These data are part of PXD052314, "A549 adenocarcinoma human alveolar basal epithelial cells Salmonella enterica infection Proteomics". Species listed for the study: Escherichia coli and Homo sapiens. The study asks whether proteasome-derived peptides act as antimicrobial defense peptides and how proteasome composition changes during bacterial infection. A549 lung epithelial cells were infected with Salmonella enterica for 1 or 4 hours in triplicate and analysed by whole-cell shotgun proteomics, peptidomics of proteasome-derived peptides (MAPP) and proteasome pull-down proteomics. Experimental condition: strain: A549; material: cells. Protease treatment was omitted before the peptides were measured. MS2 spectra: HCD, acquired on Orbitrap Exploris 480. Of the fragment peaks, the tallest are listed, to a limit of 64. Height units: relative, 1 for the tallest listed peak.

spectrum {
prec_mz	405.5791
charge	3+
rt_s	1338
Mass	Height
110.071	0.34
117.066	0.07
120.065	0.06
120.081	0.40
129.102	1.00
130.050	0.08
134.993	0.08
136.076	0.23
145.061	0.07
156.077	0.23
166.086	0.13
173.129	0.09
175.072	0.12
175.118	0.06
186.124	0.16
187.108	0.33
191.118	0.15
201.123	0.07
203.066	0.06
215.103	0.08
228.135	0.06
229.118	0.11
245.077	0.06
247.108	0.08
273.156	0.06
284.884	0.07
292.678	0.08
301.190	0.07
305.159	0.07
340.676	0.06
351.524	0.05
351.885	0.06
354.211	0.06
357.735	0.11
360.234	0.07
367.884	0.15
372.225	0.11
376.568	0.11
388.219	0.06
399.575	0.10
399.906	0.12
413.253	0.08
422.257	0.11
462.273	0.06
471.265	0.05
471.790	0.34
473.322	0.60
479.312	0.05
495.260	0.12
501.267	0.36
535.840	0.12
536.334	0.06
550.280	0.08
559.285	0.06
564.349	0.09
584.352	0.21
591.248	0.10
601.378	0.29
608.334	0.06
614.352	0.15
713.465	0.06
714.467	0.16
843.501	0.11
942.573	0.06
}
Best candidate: SGKVELQGKRL
P(correct): 0.99
Next best: nothing close
Chemical formula: C52H95N17O16 | Monoisotopic mass: 1213.7143 Da | Error: +1.0 ppm | Bond coverage: 7 of 10 | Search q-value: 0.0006 | Source protein: Insulin-like growth factor 2 mRNA-binding protein 1 (IGF2BP1, Q9NZI8) | Order not fixed by the main ion series: G8-L11
Annotation: a2 (117.066); b2 (145.061); b3 (273.156); y5-NH3^2 (292.678); y5^2 (301.190); b4-H2O (354.211); y6^2 (357.735); b4 (372.225); y10^3 (376.568); p-H2O^3 (399.575); p-NH3^3 (399.906); y7-H2O^2 (413.253); y7^2 (422.257); y8^2 (471.790); y4 (473.322); b5 (501.267); y9^2 (535.840); y10^2 (564.349); y5-NH3 (584.352); y5 (601.378); b6 (614.352); y6 (714.467); y7 (843.501); y8 (942.573)